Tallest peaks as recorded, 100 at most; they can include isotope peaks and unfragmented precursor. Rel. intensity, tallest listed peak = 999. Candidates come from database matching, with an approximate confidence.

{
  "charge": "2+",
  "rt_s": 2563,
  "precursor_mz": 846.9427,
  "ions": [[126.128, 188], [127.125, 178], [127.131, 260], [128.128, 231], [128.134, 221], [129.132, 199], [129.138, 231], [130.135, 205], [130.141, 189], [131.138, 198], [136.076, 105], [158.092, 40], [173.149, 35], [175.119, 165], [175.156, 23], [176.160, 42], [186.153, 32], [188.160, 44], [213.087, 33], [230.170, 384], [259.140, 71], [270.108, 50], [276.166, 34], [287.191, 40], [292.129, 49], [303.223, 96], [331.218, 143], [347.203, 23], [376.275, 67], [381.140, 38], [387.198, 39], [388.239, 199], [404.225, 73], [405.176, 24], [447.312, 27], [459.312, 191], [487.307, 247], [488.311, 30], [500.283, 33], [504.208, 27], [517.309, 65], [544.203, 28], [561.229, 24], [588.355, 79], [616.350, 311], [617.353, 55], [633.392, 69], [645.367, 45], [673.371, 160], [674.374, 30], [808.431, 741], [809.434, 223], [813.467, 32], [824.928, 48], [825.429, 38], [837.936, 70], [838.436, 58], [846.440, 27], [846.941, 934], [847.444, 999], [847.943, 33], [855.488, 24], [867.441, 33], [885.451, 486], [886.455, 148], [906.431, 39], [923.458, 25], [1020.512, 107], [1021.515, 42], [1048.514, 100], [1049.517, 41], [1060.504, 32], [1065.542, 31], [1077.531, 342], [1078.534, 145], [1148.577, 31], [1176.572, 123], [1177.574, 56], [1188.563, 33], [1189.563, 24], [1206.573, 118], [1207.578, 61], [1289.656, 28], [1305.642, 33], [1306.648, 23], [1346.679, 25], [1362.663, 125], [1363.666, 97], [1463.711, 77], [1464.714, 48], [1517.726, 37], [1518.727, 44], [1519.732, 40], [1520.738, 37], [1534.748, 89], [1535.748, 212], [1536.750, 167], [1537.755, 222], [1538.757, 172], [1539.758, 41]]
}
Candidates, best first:
- [TMT6plex]-TGVEGPDYQLGATR [99%]
Mods: a TMT 6/10/11-plex tag on the N-terminus
Precursor error: +1.6 ppm
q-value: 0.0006
Protein's organism: Drosophila melanogaster
Order taken from the database: none
Marked peaks: 126.128 reporter; 127.125 reporter; 127.131 reporter; 128.128 reporter; 128.134 reporter; 129.132 reporter; 129.138 reporter; 130.135 reporter; 130.141 reporter; 131.138 reporter; 136.076 immonium Y; 158.092 y1-NH3; 175.119 y1; 213.087 int PD; 230.170 intact tag; 259.140 y2-NH3; 270.108 int GPD; 276.166 y2; 292.129 int YQ; 303.223 a1; 331.218 b1; 347.203 y3; 387.198 y4-NH3; 388.239 b2; 404.225 y4; 459.312 a3; 487.307 b3; 488.311 b3 iso1; 500.283 y5-NH3; 504.208 int PDYQ; 517.309 y5; 588.355 a4; 616.350 b4; 617.353 b4 iso1; 645.367 y6; 673.371 b5; 674.374 b5 iso1; 808.431 y7; 809.434 y7 iso1; 837.936 parent-H2O++; 838.436 parent-H2O++ iso1; 846.941 parent++; 847.444 parent++ iso1; 847.943 parent++ iso2; 867.441 b7-H2O; 885.451 b7; 886.455 b7 iso1; 906.431 y8-NH3; 923.458 y8; 1020.512 y9; 1021.515 y9 iso1; 1048.514 b8; 1049.517 b8 iso1; 1060.504 y10-NH3; 1077.531 y10; 1078.534 y10 iso1; 1148.577 a9; 1176.572 b9; 1177.574 b9 iso1; 1188.563 y11-H2O; 1189.563 y11-H2O iso1; 1206.573 y11; 1207.578 y11 iso1; 1289.656 b10; 1305.642 y12; 1306.648 y12 iso1; 1346.679 b11; 1362.663 y13; 1363.666 y13 iso1

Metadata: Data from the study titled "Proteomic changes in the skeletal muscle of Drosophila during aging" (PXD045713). The sample analysed here came from Drosophila melanogaster. Recorded for this sample: run type: fraction series; strain: w1118; material: thorax (skeletal muscle), male; mixed conditions: age 1 week and 8 weeks; fraction: 7. The digestion used trypsin. The mass spectrometer used was Orbitrap Fusion, with HCD as the fragmentation method.